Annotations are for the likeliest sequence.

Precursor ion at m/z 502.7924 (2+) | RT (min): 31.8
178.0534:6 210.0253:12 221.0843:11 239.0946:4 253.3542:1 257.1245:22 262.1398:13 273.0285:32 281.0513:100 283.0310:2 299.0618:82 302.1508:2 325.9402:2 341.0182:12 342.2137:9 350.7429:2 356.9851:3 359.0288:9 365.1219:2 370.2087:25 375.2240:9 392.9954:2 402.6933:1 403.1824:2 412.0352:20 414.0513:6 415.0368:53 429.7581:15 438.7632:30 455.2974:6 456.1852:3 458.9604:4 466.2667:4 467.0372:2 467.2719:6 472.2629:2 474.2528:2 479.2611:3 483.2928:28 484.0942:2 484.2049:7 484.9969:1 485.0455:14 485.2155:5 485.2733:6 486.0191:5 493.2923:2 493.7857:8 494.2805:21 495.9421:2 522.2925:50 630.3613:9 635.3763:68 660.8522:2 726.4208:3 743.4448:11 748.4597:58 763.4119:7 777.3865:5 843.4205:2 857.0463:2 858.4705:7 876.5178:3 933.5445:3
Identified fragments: y5 (635.38), y6 (748.46), y4 (522.29), y7^2 (438.76), b5 (483.29), b4 (370.21), b3 (257.12), p-17^2 (494.28), y7-18^2 (429.76), y2 (262.14), b7 (743.44), y3 (375.22), a4 (342.21), b6 (630.36), p-18^2 (493.79), b8 (858.47), a5 (455.30), y8^2 (467.27), b5-17 (466.27), y7 (876.52), y8 (933.54), b7-17 (726.42)
Best candidate: AGQIIFLDK (prob. 99%)
Monoisotopic mass: 1003.5702 Da | Explained intensity: 48% | Bonds covered: 8 of 8 | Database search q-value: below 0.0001 | Measured neutral mass: 1003.570 Da | Residues the ladder does not order: none

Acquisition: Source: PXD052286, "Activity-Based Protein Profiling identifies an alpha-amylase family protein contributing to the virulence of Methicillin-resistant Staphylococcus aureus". The biological source of the sample is Staphylococcus aureus. Sample details: strain: USA300 JE2; material: cells; medium: tryptic soy agar with 100 mM MgCl2; time: 24 h growth; extract: streptavidin enrichment of probe-labelled proteins. Digestion: trypsin. Spectra were acquired by CID fragmentation; the instrument was LTQ Orbitrap.